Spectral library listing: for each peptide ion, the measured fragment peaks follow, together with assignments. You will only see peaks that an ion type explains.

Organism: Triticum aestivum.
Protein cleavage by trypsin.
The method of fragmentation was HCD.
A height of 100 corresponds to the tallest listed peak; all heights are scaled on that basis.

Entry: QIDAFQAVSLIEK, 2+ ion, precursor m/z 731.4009
120.081 92 imm(F)
129.103 73 y1-18
130.087 33 y1-17
143.118 13 internal AV-28
147.113 51 y1
171.113 40 internal AV
173.129 11 internal SL-28
199.181 40 internal LI-28
201.124 19 internal SL
214.156 100 a2
224.141 15 b2-18
225.124 24 b2-17
227.176 12 internal LI
229.118 12 internal ID
242.151 19 b2
258.145 37 y2-18
276.162 23 y2
339.167 25 b3-18
340.151 68 b3-17
347.172 12 internal AFQ
357.179 8 b3
389.239 20 y3
410.204 18 b4-18
411.188 39 b4-17
428.218 9 b4
462.200 8 internal DAFQ
502.329 9 y4
557.277 8 b5-18
558.254 14 b5-17
589.362 41 y5
685.332 14 b6-18
688.432 25 y6
722.397 22 parent-18^2
756.374 18 b7-18
757.354 16 b7-17
759.465 45 y7
870.503 22 y8-17
887.528 29 y8
942.478 18 b9-18
1034.596 25 y9
1055.568 8 b10-18
1105.625 9 y10
1220.663 34 y11
ID confidence: secure